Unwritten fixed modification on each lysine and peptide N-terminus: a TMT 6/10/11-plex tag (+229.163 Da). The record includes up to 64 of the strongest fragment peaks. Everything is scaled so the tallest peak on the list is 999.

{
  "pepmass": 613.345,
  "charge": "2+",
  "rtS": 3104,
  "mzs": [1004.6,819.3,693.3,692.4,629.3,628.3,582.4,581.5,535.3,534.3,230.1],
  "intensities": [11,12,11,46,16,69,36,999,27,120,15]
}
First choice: ISM(ox)DIFVR
Confidence: 0.60
Measured neutral mass: 1224.675 Da
Annotation: 534.3 (y(4)); 692.4 (b(4)); 535.3 (y(4) iso1); 693.3 (b(4) iso1)

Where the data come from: Source organism: Homo sapiens. Recorded for this sample: extract: KDM4C chromatin immunoprecipitation (RIME). The peptides come from proteins digested with trypsin. Fragmentation by CID; spectra measured on LTQ Orbitrap Velos. The fragment scans are low resolution (about ±0.5 m/z).